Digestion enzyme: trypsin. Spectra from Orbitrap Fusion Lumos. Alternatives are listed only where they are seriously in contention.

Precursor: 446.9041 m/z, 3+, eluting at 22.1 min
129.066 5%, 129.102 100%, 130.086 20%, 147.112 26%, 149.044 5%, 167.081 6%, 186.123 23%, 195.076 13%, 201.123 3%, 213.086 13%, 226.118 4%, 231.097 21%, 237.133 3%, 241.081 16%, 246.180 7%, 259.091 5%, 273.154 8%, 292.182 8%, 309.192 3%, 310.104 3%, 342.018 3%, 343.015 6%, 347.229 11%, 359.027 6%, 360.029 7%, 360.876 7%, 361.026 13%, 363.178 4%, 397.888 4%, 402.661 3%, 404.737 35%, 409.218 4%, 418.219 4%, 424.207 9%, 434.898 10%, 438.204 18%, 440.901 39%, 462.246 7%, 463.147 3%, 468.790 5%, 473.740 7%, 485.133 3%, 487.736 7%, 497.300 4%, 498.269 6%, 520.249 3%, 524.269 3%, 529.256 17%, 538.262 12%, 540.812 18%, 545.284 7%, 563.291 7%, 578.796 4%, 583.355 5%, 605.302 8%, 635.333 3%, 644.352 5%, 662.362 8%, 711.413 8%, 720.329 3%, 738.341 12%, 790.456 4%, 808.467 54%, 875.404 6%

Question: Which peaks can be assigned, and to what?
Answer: 147.11 -> y1 | 246.18 -> y2 | 347.23 -> y3 | 583.36 -> y5 | 292.18 -> y5^2 | 711.41 -> y7 | 808.47 -> y8 | 404.74 -> y8^2 | 468.79 -> y9^2 | 497.30 -> y10^2 | 540.81 -> y11^2 | 360.88 -> y11^3 | 259.09 -> b2 | 129.10 -> y1-H2O | 130.09 -> y1-NH3 | 790.46 -> y8-H2O | 241.08 -> b2-H2O | 738.34 -> b8-H2O | 875.40 -> b9-H2O | 438.20 -> b9-H2O^2 | 487.74 -> b10-H2O^2 | 538.26 -> b11-H2O^2 | 231.10 -> a2 | 440.90 -> parent-H2O^3 | 129.07 -> internal-GA | 186.12 -> internal-GK | 201.12 -> internal-VT | 226.12 -> internal-PGA | 237.13 -> internal-HV | 273.15 -> internal-SGK | 363.18 -> internal-PGAH | 409.22 -> internal-AHVT | 462.25 -> internal-PGAHV | 563.29 -> internal-PGAHVT

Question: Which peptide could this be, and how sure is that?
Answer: EESGKPGAHVTVK (99%)